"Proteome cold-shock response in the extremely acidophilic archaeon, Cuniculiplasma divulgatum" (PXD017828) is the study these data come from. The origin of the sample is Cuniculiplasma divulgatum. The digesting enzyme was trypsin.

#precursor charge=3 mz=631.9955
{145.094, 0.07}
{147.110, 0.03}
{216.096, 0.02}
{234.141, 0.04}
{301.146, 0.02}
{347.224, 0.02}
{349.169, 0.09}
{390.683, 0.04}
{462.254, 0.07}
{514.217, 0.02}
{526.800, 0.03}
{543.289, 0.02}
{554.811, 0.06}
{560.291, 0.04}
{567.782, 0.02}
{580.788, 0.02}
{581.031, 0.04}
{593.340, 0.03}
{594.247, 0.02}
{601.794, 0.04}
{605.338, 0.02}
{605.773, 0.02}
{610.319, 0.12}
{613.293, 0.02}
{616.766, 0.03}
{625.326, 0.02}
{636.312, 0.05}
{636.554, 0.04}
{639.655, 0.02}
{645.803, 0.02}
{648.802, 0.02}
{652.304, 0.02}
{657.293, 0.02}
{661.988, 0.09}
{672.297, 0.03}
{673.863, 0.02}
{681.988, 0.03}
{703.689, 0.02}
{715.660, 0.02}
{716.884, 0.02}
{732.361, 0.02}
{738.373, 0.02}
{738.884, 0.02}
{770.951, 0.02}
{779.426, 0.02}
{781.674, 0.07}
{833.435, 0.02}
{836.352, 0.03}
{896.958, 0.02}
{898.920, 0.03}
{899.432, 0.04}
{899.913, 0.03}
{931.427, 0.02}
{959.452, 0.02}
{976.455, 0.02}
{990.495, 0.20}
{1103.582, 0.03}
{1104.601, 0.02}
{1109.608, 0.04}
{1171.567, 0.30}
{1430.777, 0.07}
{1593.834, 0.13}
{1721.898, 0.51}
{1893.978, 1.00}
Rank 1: TAGAYSQVISHGEFVSIK [90%]
Chemical formula: C85H132N22O27
Theoretical neutral mass: 1892.9632 Da
Precursor error: +0.8 ppm
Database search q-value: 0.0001
Source protein: 50S ribosomal protein L2 (CPM_1567, A0A1N5W034)
Residues the ladder does not order: G3-A4, S6-H11, G12-V15, S16-I17
Peaks accounted for: 145.094 a2+, 147.110 y1+, 301.146 b4+, 347.224 y3+, 779.426 y7+, 896.958 y17++, 1430.777 y13+, 1593.834 y14+, 1721.898 y16+